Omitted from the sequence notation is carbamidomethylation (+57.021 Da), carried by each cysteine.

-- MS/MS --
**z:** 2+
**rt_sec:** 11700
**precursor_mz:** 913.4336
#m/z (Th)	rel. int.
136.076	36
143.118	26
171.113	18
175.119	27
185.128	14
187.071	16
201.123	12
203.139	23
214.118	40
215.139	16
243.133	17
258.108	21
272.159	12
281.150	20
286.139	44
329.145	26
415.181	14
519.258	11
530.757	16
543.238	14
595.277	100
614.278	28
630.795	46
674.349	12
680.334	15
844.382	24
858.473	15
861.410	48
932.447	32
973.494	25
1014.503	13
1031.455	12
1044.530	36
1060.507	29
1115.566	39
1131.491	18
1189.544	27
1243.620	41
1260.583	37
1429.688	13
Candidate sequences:
  LAGNYDQVAQEAVDAVY, confident, 99%
Mods: none
Molecular formula: C80H120N20O29
Precursor error: -0.2 ppm
Intensity explained: 35%
Backbone bonds with an ion: 8 of 16
Neutral mass: 1824.853 Da
Termini: one end was not made by the enzyme
Marked peaks:
mz,ion
136.08,imm Y
185.13,b2
281.15,y2
286.14,int. AVD
329.15,int. AQE
415.18,int. EAVD
519.26,b5
844.38,b8-NH3
861.41,b8
932.45,b9
1060.51,b10
1189.54,b11
1260.58,b12

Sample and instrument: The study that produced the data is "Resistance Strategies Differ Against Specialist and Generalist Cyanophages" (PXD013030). Sample details: organism: Synechococcus; treatment: cyanophage infection. Proteins were proteolysed with trypsin. Acquired on Q Exactive with HCD.